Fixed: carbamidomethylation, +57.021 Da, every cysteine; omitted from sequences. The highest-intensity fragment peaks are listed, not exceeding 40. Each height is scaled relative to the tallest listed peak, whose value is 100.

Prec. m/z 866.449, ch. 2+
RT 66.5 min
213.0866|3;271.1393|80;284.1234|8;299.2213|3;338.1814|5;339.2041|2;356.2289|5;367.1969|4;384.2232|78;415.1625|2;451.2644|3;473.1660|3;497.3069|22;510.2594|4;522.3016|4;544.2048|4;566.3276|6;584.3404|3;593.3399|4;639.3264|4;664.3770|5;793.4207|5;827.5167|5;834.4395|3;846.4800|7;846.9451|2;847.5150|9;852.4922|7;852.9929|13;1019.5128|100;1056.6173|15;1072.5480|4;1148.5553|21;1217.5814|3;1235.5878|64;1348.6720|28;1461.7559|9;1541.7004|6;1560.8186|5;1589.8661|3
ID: [Carbamyl]-QVLLSEPEEAAALYR
Chance of being right: 0.99
Modified residues: carbamylation on the N-terminus; Calculated mass: 1730.8839 Da; Backbone bonds with an ion: 12 of 14; Organism: Homo sapiens; Observed mass: 1730.883 Da
Assignments: b2+ = 271.1393 | y2+ = 338.1814 | a3+ = 356.2289 | b3-NH3+ = 367.1969 | b3+ = 384.2232 | y3+ = 451.2644 | b4+ = 497.3069 | y9++ = 510.2594 | y4+ = 522.3016 | b5-H2O+ = 566.3276 | b5+ = 584.3404 | y5+ = 593.3399 | y6+ = 664.3770 | y7+ = 793.4207 | y9+ = 1019.5128 | y10+ = 1148.5553 | y11-H2O+ = 1217.5814 | y11+ = 1235.5878 | y12+ = 1348.6720 | y13+ = 1461.7559 | y14+ = 1560.8186

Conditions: Sample source (organism): Homo sapiens. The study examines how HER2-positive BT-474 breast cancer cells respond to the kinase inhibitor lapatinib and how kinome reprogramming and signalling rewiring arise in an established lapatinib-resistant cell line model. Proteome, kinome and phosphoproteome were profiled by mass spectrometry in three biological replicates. The sample: strain: BT-474; material: cultured breast cancer cells; extract: full proteome, hydrophilic strong anion exchange fractionation; fraction: 16. The digesting enzyme was trypsin. The fragments were produced by HCD.